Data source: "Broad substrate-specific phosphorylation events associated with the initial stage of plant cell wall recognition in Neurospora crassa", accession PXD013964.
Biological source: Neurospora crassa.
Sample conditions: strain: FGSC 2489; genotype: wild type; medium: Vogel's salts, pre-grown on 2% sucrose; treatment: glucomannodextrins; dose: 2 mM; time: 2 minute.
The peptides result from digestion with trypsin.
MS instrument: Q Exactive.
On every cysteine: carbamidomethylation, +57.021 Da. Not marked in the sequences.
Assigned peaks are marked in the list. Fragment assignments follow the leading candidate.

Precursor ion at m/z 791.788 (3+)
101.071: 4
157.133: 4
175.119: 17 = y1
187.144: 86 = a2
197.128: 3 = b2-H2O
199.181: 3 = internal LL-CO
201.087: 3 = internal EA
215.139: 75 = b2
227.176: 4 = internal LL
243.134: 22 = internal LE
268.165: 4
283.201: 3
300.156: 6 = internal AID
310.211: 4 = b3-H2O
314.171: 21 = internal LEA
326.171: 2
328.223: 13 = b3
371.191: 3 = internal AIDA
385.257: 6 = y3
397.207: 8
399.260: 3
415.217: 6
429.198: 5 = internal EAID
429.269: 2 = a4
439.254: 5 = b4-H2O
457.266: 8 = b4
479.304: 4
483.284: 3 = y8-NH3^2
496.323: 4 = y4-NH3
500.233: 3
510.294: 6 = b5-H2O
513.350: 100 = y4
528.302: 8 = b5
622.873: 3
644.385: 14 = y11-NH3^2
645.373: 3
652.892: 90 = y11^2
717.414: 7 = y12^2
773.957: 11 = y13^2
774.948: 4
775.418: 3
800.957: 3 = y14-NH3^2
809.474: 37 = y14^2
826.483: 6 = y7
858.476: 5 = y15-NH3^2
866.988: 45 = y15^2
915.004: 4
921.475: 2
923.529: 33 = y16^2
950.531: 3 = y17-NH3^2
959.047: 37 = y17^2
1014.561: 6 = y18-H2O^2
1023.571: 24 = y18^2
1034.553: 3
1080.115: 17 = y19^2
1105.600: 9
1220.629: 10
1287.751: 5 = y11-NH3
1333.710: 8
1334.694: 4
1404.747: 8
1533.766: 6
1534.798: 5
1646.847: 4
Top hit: TLLEAIDAIEPPKRPTDKPLR
Confidence: firm
Calculated monoisotopic mass: 2372.3427 Da | Matched intensity: 87% | Backbone bonds with an ion: 13 of 20 | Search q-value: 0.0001 | Protein match: Elongation factor 1-alpha (tef-1, Q01372) | Position in protein: 226-246 | Neutral mass: 2372.342 Da | Order not fixed by the main ion series: T1-L2, P11-R14, P15-D17, P19-L20